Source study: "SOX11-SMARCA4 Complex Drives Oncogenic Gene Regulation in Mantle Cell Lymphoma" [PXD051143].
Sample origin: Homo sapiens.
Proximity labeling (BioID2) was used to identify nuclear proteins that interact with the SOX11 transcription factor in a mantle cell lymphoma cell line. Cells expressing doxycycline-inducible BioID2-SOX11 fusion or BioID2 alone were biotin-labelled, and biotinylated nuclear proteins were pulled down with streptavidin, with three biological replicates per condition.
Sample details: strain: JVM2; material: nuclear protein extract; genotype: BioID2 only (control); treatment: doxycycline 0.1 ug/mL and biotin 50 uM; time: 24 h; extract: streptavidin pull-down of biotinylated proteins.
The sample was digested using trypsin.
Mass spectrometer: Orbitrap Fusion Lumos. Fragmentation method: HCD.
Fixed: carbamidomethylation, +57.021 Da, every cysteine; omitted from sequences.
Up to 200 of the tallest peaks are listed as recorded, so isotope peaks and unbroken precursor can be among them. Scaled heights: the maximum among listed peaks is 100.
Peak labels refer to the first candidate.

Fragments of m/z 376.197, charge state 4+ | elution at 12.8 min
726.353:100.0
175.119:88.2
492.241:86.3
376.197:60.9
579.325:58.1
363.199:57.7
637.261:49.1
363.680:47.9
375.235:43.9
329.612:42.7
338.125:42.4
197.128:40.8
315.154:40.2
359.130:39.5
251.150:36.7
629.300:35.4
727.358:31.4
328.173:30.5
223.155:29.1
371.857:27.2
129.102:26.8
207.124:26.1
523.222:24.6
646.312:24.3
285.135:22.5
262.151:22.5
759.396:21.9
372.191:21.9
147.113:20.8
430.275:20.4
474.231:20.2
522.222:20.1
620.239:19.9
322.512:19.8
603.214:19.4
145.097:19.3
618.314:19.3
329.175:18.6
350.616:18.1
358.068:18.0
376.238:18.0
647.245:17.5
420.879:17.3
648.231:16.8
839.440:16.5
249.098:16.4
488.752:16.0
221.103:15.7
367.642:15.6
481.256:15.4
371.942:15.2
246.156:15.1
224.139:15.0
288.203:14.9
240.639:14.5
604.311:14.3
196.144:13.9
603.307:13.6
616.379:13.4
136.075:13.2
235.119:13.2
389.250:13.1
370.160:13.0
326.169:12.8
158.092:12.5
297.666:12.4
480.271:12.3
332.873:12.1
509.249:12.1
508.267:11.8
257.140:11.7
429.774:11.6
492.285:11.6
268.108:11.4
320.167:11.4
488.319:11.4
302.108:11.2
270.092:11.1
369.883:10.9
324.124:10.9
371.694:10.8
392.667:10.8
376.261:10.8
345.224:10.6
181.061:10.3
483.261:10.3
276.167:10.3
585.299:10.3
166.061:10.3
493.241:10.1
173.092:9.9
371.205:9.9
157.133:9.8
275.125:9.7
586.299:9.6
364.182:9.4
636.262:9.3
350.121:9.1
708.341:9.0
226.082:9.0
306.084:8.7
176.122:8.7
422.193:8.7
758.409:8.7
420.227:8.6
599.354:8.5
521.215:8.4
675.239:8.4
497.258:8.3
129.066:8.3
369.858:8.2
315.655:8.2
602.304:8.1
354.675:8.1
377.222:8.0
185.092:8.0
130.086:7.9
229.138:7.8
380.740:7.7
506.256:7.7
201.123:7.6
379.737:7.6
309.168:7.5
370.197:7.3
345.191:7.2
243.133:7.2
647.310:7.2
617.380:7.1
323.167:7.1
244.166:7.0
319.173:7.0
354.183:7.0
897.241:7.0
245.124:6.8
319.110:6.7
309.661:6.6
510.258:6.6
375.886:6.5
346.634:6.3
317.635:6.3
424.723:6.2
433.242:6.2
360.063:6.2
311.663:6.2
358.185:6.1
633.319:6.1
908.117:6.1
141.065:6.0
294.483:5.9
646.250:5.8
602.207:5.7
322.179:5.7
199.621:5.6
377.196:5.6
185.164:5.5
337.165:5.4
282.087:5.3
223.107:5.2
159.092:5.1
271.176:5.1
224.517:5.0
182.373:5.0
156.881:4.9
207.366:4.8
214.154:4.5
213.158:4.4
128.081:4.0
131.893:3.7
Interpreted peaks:
y1-NH3 158.092
y1 175.119
y1+i 176.122
a2 214.154
b2-H2O 224.139
y2-NH3 245.124
y2 262.151
y5(2+) 315.154
y5(2+)+i 315.655
b5-H2O(2+) 323.167
y8(3+) 326.169
y3-H2O 345.191
y6-H2O(2+) 354.675
y3 363.199
y6(2+) 363.680
y6(2+)+i 364.182
b3-H2O 371.205
parent-H2O(4+) 371.694
y9(3+) 371.857
parent-NH3(4+) 371.942
parent-NH3(4+)+i 372.191
parent(4+) 376.197
y7(2+) 420.227
y10(3+) 420.879
int(FHH) 422.193
y4-H2O 474.231
y8(2+) 488.752
y4 492.241
y4+i 493.241
b8-NH3(2+) 497.258
b4-H2O 508.267
b4-NH3 509.249
y5 629.300
b5-NH3 646.312
b5-NH3+i 647.310
y6-H2O 708.341
y6 726.353
y6+i 727.358
b6-H2O 758.409
b6-NH3 759.396
y7 839.440
Likeliest peptide: QLFHHLPHETSR (0.99)
Modified residues: none
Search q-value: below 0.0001
From protein: E3 SUMO-protein ligase RanBP2 (RANBP2, P49792)
Protein positions: 459-470
Species: Homo sapiens
Observed mass: 1500.759 Da
Residues the ladder does not order: Q1-L2